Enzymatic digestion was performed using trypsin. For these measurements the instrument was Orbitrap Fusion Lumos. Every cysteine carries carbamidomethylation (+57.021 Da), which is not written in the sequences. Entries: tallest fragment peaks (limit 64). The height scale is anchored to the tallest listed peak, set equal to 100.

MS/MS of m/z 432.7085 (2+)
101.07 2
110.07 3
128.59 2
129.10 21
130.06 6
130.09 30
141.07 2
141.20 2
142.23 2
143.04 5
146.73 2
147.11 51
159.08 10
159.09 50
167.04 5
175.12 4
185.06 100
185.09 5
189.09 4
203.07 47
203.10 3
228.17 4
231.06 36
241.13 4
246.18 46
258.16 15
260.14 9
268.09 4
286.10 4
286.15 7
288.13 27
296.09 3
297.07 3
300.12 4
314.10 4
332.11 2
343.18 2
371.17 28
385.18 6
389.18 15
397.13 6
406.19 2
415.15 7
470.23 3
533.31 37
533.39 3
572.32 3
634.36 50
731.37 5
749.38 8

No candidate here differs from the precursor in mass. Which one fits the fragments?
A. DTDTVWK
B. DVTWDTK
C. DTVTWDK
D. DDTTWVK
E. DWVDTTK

D fits best.

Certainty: high, 95%
Fragment ions:
y1-H2O 129.10
y1-NH3 130.09
y1 147.11
Imm-W 159.09
internal TT-H2O 185.09
a2 203.07
internal TT 203.10
y2-H2O 228.17
b2 231.06
y2 246.18
internal WV-CO 258.16
internal TW-CO 260.14
internal WV 286.15
internal TW 288.13
b3-H2O 314.10
b3 332.11
internal TTW-H2O 371.17
internal TTW 389.18
b4-H2O 415.15
y4 533.31
y5 634.36
y6-H2O 731.37
y6 749.38